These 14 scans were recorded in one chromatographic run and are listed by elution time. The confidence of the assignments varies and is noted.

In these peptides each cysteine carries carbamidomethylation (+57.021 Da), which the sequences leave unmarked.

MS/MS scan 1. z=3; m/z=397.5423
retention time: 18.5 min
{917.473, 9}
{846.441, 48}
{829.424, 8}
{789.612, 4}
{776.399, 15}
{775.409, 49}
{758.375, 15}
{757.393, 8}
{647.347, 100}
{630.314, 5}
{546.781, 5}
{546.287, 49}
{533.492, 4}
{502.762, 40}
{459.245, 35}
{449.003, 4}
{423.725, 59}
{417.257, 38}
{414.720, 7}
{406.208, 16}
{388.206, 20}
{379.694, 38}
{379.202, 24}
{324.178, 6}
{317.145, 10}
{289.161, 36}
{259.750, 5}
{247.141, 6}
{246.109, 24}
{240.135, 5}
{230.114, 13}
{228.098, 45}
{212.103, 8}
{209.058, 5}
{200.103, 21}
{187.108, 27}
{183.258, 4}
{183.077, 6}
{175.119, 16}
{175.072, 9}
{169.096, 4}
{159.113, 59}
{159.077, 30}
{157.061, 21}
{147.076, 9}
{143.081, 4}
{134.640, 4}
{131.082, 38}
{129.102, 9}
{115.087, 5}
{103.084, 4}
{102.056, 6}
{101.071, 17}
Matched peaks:
y1 175.12
y3 289.16
y4 417.26
y6 647.35
y6 2+ 324.18
y7 775.41
y7 2+ 388.21
y8 846.44
y8 2+ 423.73
y9 917.47
y9 2+ 459.25
y10 2+ 502.76
b2 187.11
y6-NH3 630.31
y7-H2O 757.39
y7-NH3 758.38
y7-H2O 2+ 379.20
y7-NH3 2+ 379.69
y8-NH3 829.42
y8-H2O 2+ 414.72
b2-H2O 169.10
a2 159.11
internal-AA-CO 115.09
internal-SA-CO 131.08
internal-AA 143.08
internal-SS-CO 147.08
internal-SS-H2O 157.06
internal-SA 159.08
internal-SS 175.07
internal-AQ 200.10
internal-QT-H2O 212.10
internal-SSA-H2O 228.10
internal-QT 230.11
internal-SSA 246.11
internal-SSAA 317.15
imm. Q 101.07
imm. E 102.06
Candidates: {"VSSAAQTEKGGR": "99%"}
PTMs: none; Explained intensity: 86%; Termini: one end was not made by the enzyme; Stretches of unproven order: V1-S2, T7-E8

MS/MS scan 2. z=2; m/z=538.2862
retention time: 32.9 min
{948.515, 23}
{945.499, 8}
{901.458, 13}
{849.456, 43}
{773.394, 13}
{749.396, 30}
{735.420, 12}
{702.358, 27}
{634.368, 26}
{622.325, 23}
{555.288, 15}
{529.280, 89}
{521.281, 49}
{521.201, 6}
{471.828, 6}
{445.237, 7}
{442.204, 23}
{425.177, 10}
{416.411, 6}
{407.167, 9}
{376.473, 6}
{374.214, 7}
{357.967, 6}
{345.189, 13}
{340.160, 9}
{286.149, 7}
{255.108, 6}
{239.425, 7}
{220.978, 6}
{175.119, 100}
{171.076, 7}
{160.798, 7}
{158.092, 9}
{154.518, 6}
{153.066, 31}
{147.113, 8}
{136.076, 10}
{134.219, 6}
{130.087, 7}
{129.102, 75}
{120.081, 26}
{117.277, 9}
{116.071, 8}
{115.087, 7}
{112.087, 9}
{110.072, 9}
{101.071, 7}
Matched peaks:
y1 175.12
y3 374.21
y4 521.28
y5 634.37
y6 749.40
b2 171.08
b4 442.20
b5 555.29
b6 702.36
b7 773.39
b8 901.46
y1-NH3 158.09
y2-NH3 286.15
y8-NH3 945.50
b2-H2O 153.07
b4-NH3 425.18
prec-H2O 2+ 529.28
imm. Q 101.07
imm. R-NH3 112.09
imm. F 120.08
Candidates: {"[+42.0106]-AGRDIFAQR": "85%"}
PTMs: acetylation on the N-terminus; Explained intensity: 60%; Stretches of unproven order: A1-G2

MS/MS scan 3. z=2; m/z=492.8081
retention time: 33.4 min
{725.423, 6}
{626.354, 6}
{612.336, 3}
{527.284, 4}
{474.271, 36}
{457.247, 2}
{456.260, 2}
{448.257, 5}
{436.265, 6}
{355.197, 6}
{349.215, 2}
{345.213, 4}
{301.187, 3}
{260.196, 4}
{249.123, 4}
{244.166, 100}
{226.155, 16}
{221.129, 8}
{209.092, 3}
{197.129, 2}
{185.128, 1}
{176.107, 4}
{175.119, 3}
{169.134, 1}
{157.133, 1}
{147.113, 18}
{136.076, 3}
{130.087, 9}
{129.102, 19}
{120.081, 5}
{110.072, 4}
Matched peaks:
y1 147.11
y2 260.20
b2 197.13
b5 527.28
b6 626.35
b7 725.42
y1-H2O 129.10
y1-NH3 130.09
a2 169.13
Candidates: {"[+26.0157]-LGSKDVVIK": "75%"}

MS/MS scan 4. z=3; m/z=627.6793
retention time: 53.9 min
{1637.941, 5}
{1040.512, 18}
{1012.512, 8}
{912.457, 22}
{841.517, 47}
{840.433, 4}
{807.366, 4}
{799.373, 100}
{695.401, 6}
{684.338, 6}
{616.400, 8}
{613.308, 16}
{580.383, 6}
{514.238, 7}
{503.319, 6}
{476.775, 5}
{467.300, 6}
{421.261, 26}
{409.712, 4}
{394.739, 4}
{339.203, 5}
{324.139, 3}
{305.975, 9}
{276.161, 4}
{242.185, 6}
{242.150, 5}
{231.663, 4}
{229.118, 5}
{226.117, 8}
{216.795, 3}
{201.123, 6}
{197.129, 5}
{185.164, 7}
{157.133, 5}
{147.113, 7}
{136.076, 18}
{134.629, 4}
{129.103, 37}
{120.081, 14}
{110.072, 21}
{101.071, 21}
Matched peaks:
y1 147.11
y4 503.32
y5 616.40
y7 841.52
y7 2+ 421.26
b3 514.24
b4 613.31
b5 684.34
b6 799.37
b7 912.46
b8 1040.51
y1-H2O 129.10
y8-NH3 2+ 476.78
internal-EV-CO 201.12
internal-QP 226.12
internal-EV 229.12
internal-LQ 242.15
internal-LK 242.19
internal-LQP 339.20
internal-PQLK 467.30
internal-PQLKI 580.38
imm. Q 101.07
Candidates: {"[+42.0106]-RWEVADLQPQLKIDK": "75%"}

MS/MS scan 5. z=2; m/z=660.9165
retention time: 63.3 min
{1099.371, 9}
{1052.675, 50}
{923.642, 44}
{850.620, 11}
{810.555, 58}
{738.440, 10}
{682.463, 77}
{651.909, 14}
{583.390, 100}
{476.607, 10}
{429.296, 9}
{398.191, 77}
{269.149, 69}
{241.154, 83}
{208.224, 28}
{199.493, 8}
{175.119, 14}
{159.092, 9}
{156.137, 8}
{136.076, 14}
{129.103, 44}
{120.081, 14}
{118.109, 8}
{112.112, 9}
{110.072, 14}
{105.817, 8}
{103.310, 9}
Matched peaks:
y1 175.12
y5 583.39
y6 682.46
y7 810.56
y8 923.64
y9 1052.68
b2 269.15
b3 398.19
b6 738.44
a2 241.15
prec-H2O 2+ 651.91
Candidates: {"[+26.0157]-ELELKVPLVVR": "85%"}
PTMs: an acetaldehyde adduct on the N-terminus; Explained intensity: 74%; Stretches of unproven order: E1-L2, P7-V10

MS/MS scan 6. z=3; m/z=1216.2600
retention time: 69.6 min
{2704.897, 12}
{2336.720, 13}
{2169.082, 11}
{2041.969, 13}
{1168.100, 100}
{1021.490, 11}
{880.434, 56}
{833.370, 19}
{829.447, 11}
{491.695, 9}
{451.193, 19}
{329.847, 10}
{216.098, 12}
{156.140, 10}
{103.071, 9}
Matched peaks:
y8 880.43
y21 2+ 1168.10
b2 216.10
b7 833.37
Candidates: {"SQEDPYLSIYDPPVPDFTIMKTEVPGSVTEYK with an M+1 precursor": "60%"}

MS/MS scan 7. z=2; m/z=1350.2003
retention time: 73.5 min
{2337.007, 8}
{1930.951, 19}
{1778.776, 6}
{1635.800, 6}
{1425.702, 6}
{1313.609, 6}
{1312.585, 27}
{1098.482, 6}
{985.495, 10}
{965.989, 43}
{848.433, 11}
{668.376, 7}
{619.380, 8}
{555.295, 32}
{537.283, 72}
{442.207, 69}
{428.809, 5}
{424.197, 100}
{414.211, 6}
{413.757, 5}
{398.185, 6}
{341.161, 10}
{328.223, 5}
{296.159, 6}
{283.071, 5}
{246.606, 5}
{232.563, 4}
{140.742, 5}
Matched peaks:
y7 848.43
y8 985.50
y11 1312.59
y12 1425.70
y14 1635.80
y17 1930.95
y17 2+ 965.99
b3 341.16
b4 442.21
b5 555.30
b6 668.38
b4-H2O 424.20
b5-H2O 537.28
a4 414.21
internal-TPP 296.16
internal-TII 328.22
internal-PPTPII 619.38
Candidates: {"[+26.0157]-AGWTIITPPTPIIPDDHPLWMSSK": "40%"}

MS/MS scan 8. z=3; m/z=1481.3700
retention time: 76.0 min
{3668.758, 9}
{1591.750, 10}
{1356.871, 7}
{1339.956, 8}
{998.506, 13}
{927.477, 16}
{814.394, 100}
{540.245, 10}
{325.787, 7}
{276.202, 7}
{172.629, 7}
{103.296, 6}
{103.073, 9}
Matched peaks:
y6 814.39
y7 927.48
y8 998.51
b13 1591.75
internal-PQEGQ 540.25
Candidates: {"CPLDRFQDFALIDAPTLEDEPQEGQQWEIALPNNWQR with an M+2 precursor": "45%"}

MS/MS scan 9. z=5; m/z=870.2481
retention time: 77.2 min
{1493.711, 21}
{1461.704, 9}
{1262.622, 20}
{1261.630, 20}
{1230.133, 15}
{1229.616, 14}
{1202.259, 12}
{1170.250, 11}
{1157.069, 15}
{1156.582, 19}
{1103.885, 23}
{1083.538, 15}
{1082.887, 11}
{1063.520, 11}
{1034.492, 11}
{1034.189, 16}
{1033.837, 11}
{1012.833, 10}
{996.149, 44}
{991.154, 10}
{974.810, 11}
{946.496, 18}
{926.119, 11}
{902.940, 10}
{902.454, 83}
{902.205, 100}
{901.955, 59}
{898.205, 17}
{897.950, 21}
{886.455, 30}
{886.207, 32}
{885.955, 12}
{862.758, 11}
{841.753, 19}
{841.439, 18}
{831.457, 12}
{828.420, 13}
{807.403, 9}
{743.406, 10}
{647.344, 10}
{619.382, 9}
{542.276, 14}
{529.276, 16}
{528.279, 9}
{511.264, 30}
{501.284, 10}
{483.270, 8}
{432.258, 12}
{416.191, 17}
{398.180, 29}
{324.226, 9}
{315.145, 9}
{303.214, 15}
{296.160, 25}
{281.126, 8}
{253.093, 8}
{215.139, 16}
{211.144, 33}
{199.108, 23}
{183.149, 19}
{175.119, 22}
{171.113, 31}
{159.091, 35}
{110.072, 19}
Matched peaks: none made
Candidates: unknown

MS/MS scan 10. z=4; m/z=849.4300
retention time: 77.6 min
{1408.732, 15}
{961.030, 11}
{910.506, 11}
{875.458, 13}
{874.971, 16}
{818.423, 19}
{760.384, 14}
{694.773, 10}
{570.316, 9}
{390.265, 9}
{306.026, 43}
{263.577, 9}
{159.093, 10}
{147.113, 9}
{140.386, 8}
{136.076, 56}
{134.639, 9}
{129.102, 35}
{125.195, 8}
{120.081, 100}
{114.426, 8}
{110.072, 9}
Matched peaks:
y1 147.11
y12 1408.73
y14 2+ 818.42
y15 2+ 874.97
y16 2+ 910.51
y17 2+ 961.03
y1-H2O 129.10
y13-NH3 2+ 760.38
imm. F 120.08
imm. Y 136.08
Candidates: {"AMKLEQEFGEYFTAIVQGDSLEEIYNKIK with an M+1 precursor": "55%"}

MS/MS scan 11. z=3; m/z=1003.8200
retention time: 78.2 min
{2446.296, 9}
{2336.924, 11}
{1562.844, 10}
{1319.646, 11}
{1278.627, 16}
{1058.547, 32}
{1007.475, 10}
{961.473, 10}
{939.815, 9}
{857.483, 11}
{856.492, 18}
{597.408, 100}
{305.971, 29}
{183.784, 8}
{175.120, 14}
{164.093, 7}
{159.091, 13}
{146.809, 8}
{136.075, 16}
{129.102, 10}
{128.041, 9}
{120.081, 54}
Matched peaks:
y1 175.12
y5 597.41
y8 856.49
y10 1058.55
y12 1278.63
b8 1007.48
imm. F 120.08
imm. Y 136.08
imm. W 159.09
Candidates: {"LWWPHSEAMIAFLM[+15.9949]GYSDSGDPVLLR with an M+2 precursor": "35%", "LWWPHSEAM[+15.9949]IAFLMGYSDSGDPVLLR with an M+2 precursor": "25%"}
The peaks do not settle the modification site.

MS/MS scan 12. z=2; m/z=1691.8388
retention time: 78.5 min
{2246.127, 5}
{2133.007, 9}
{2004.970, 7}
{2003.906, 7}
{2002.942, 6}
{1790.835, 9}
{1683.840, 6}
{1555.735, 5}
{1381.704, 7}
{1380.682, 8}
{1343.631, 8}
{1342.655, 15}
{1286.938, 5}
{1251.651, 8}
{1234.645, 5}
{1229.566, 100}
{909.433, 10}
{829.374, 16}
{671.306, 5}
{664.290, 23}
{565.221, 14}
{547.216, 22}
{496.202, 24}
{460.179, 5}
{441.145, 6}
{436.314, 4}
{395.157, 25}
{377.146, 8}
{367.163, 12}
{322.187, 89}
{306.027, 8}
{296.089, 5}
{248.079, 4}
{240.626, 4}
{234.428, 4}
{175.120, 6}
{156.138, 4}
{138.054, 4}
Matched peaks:
y1 175.12
y2 322.19
y5 671.31
y7 829.37
y11 1229.57
y12 1342.66
y14 1555.74
y19 2002.94
b3 296.09
b4 395.16
b5 496.20
b9 909.43
b12 1251.65
b13 1380.68
b4-H2O 377.15
b6-H2O 565.22
b7-H2O 664.29
b12-NH3 1234.65
Candidates: {"EGSVTSVNLTKLEGGVAYNVIPATMSASFDFR with a sodium ion in place of a proton (+21.982 Da); the site is not settled": "40%"}

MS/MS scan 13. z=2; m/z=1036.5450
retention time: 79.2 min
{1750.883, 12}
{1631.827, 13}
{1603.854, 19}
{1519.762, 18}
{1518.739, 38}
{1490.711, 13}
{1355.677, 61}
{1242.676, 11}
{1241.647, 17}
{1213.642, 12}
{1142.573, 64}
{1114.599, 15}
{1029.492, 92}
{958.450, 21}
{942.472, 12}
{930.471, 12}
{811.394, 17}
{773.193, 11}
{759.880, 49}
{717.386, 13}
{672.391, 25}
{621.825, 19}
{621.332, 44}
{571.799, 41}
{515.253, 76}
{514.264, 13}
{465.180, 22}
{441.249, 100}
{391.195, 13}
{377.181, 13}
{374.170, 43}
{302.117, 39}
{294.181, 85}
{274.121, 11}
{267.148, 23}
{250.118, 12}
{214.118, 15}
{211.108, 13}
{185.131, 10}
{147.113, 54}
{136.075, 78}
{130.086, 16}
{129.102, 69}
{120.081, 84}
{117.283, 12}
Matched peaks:
y1 147.11
y2 294.18
y3 441.25
y5 717.39
b4 514.26
b7 811.39
b8 958.45
b9 1029.49
b9 2+ 515.25
b10 1142.57
b10 2+ 571.80
b11 1241.65
b11 2+ 621.33
b12 1355.68
b13 1518.74
b13 2+ 759.88
b14 1631.83
y1-H2O 129.10
y1-NH3 130.09
a8 930.47
internal-VN 214.12
internal-VNY 377.18
internal-NYI 391.20
imm. F 120.08
imm. Y 136.08
Candidates: {"ELDRD[-18.0106]TVFALVNYIFFK": "40%", "ELDRDT[-18.0106]VFALVNYIFFK": "25%", "ELD[-18.0106]RDTVFALVNYIFFK": "20%"}
The peaks do not settle the modification site.

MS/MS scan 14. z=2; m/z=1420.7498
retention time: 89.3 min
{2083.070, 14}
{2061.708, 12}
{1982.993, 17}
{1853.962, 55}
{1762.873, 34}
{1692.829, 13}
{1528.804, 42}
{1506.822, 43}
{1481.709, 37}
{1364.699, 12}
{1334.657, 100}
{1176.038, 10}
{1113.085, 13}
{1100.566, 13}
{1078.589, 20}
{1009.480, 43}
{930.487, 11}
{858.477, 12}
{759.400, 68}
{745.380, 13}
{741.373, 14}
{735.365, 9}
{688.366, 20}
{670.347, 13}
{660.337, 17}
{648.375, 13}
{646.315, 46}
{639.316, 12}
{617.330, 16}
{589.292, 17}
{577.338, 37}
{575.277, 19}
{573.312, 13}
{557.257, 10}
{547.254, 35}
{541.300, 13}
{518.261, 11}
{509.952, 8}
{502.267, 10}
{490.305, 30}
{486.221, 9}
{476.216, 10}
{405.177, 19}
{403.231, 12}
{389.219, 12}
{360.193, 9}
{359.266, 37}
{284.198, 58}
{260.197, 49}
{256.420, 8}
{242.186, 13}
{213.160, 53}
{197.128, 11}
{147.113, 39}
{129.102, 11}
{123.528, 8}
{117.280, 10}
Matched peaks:
y1 147.11
y2 260.20
y3 359.27
y4 490.31
y5 577.34
y6 648.38
y10 1078.59
y14 1506.82
y17 1853.96
y18 1982.99
b2 213.16
b3 284.20
b6 617.33
b7 688.37
b8 759.40
b9 858.48
b13 1334.66
b14 1481.71
b17 1762.87
y1-H2O 129.10
y2-H2O 242.19
b7-H2O 670.35
internal-PV 197.13
internal-PVY 360.19
internal-VAFA 389.22
internal-AFAD 405.18
internal-PVYAA 502.27
Candidates: {"IVAFADAAVEPIDFPIAPVYAASMVLK plus a sodium ion in place of a proton (+21.982 Da), site not determined": "90%"}

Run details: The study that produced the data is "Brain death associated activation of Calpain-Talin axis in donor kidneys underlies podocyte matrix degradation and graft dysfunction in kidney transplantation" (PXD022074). The sample was prepared from Homo sapiens. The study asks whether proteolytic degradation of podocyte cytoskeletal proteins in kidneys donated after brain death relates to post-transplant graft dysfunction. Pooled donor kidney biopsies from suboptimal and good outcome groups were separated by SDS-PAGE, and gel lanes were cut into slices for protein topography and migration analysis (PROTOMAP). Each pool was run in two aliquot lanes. Biopsies homogenised in RIPA with inhibitors; pools of five per outcome separated by SDS-PAGE, lanes cut into horizontal slices, in-gel reduction, alkylation and trypsin digestion; nano-UHPLC-MS/MS on Q Exactive HF, label-free. Protein digestion was performed with trypsin. The spectra were recorded on Q Exactive HF.